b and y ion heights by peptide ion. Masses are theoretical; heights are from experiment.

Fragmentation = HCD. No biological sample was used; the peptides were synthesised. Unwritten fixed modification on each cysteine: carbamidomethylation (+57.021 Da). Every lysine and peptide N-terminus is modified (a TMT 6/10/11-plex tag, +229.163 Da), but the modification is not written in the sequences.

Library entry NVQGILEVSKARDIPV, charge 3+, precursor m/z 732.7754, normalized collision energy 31
[215.139,1000][y2] [344.213,273][b1] [443.282,182][b2] [557.843,91][y8^2] [571.340,182][b3] [607.377,727][y9^2] [628.362,182][b4] [670.388,91][y6] [671.898,91][y10^2] [728.440,273][y11^2]
[741.446,363][b5] [763.969,182][b10^2] [799.488,91][b11^2] [813.493,182][y13^2] [854.530,91][b6] [877.522,273][y14^2] [927.057,363][y15^2] [935.052,273][b13^2] [983.572,454][b7] [991.594,273][b14^2]
[1114.678,91][y8]

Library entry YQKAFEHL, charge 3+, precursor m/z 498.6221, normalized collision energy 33
[132.102,30][y1] [269.161,240][y2] [393.234,30][b1] [398.203,20][y3] [439.779,150][b3^2] [475.297,270][b4^2] [521.292,10][b2] [548.831,330][b5^2] [613.353,1000][b6^2] [681.882,50][b7^2]

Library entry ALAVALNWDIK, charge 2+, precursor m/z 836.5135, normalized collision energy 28
[301.207,350][b1] [376.276,480][y1] [414.291,380][b2] [485.328,520][b3] [489.360,1000][y2] [584.397,530][b4] [604.387,160][y3] [655.434,360][b5] [768.518,320][b6] [790.466,180][y4]
[882.561,150][b7] [904.509,260][y5] [1017.593,160][y6] [1068.640,50][b8] [1088.630,250][y7] [1183.667,290][b9] [1187.699,90][y8] [1258.736,100][y9] [1296.751,60][b10] [1371.820,50][y10]

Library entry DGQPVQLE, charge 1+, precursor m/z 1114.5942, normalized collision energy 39
[148.060,80][y1] [261.145,20][y2] [345.197,610][b1] [402.219,520][b2] [530.277,1000][b3] [585.324,10][y5] [627.330,200][b4] [726.398,120][b5] [854.457,60][b6]

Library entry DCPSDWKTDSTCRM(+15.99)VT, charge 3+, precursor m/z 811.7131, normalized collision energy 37
[120.066,24][y1] [345.197,548][b1] [505.228,357][b2] [674.342,286][b7^2] [689.313,71][b4] [724.866,119][b8^2] [782.379,690][b9^2] [804.340,1000][b5] [815.400,95][y11^2] [825.895,95][b10^2]
[870.381,71][y7] [876.419,95][b11^2] [956.435,71][b12^2] [964.956,95][y14^2] [990.419,48][b6] [1034.485,24][b13^2] [1086.455,24][y9] [1108.003,262][b14^2]

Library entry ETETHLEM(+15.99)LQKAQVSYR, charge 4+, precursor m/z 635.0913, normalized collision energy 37
[175.119,224][y1] [359.213,102][b1] [414.208,959][b5^2] [425.214,82][y3] [460.260,61][b2] [470.750,204][b6^2] [524.283,102][y4] [535.272,367][b7^2] [540.822,163][y7^2] [589.303,633][b3]
[604.851,326][y8^2] [605.662,41][b11^3] [608.789,163][b8^2] [616.672,82][y13^3] [650.354,41][y14^3] [652.341,61][y5] [661.393,265][y9^2] [690.351,1000][b4] [723.378,102][y6] [734.911,143][y10^2]
[799.432,408][y11^2] [827.410,184][b5] [855.974,163][y12^2]

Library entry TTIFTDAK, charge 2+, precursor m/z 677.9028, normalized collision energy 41
[331.218,340][b1] [376.276,290][y1] [432.266,600][b2] [447.313,1000][y2] [545.350,380][b3] [562.340,180][y3] [663.387,260][y4] [692.418,230][b4] [793.466,90][b5] [810.456,320][y5]
[908.493,390][b6] [923.540,100][y6] [979.530,60][b7] [1024.588,110][y7]

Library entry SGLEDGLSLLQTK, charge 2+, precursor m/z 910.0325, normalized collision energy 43
[317.202,480][b1] [374.224,640][b2] [376.276,690][y1] [477.323,640][y2] [487.308,480][b3] [605.382,400][y3] [616.350,410][b4] [718.466,240][y4] [731.377,1000][b5] [788.399,500][b6]
[831.550,90][y5] [901.483,340][b7] [918.582,140][y6] [988.515,440][b8] [1088.688,110][y8] [1101.599,170][b9] [1203.715,40][y9] [1214.683,100][b10] [1332.757,20][y10] [1342.742,50][b11]